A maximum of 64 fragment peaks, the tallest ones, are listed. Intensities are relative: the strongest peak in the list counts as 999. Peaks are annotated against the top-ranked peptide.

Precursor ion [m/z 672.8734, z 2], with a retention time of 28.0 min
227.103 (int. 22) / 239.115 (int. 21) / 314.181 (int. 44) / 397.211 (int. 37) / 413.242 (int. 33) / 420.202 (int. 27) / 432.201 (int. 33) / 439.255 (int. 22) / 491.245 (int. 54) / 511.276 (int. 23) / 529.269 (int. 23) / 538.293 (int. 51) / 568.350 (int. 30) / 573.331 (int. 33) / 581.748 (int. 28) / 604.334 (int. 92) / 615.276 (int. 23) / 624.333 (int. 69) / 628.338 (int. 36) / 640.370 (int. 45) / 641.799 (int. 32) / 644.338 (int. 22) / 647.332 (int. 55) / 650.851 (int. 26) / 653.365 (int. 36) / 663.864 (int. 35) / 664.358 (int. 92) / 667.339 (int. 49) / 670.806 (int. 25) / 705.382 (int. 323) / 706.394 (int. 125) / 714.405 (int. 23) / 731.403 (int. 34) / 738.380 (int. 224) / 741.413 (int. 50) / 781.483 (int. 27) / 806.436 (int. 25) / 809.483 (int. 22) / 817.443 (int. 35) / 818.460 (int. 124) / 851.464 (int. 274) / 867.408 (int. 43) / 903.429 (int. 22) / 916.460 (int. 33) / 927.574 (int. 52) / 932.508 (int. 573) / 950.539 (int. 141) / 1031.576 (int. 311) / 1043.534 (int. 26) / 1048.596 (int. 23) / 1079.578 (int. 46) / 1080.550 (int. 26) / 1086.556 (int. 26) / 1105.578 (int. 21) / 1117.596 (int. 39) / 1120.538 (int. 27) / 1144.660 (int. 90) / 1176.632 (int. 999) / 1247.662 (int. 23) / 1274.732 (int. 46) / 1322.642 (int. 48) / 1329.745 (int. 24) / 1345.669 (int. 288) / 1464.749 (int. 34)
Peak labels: y4 at 420.202; y5 at 491.245; y6 at 604.334; y7 at 705.382; y8 at 818.460; y9 at 932.508; y10 at 1031.576; y11 at 1144.660; b4 at 413.242; b6 at 640.370; b7 at 741.413; y12-H2O 2+ at 628.338; prec-H2O 2+ at 663.864; prec-NH3 2+ at 664.358
ID: AEIVNLTLASGEK, probability 99%
Calculated mass: 1343.7296 Da
Mass error: +1.9 ppm
Share of listed intensity explained: 35%
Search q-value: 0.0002
Measured neutral mass: 1343.732 Da
Order not shown by the fragments: A1-E2, S10-K13

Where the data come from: Source organism: Phytophthora nicotianae. Recorded for this sample: material: zoospore flagella membrane fraction; time: zoospore stage; medium: V8 liquid medium, then 2% water agar for 7 days, zoospores released in water; extract: membrane-enriched (Mem-PER), SDS-PAGE gel band in-gel tryptic digest. Protein digestion was performed with trypsin. Spectrometer: timsTOF Pro.